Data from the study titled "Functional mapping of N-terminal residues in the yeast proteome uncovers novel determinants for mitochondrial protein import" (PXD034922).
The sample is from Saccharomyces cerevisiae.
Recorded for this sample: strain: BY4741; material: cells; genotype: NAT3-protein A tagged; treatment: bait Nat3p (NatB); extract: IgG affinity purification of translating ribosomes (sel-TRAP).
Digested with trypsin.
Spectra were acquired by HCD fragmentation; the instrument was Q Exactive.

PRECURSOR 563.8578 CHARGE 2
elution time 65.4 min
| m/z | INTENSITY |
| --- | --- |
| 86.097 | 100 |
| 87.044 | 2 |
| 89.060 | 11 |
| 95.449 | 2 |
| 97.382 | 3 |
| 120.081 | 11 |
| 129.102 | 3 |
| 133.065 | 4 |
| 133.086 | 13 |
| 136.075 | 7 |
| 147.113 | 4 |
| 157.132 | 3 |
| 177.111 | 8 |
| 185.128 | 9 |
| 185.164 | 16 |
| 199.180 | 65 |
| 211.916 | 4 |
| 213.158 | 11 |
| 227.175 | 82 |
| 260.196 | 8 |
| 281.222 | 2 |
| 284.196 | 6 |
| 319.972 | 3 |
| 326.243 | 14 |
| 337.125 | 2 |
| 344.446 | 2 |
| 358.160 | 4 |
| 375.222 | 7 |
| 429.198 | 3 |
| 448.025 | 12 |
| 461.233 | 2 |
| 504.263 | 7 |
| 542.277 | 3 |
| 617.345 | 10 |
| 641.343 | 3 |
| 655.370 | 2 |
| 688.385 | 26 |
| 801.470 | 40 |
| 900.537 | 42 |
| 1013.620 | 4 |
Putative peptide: ILVLALEDLK
Assignment confidence: 0.99
Other possibilities: -
Formula: C53H95N11O15; Calculated mass: 1125.7009 Da; Explained intensity: 83%; Cleavages seen: 9 of 9; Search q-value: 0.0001; Residues whose order the peaks leave open: none
Peak annotations: 147.113 (y1) | 260.196 (y2) | 375.222 (y3) | 504.263 (y4) | 617.345 (y5) | 688.385 (y6) | 801.470 (y7) | 900.537 (y8) | 1013.620 (y9) | 227.175 (b2) | 326.243 (b3) | 129.102 (y1-H2O) | 199.180 (a2) | 157.132 (int LA-CO) | 185.128 (int LA) | 185.164 (int LV-CO) | 213.158 (int LV) | 284.196 (int VLA) | 358.160 (int LED) | 429.198 (int ALED) | 86.097 (imm. L/I)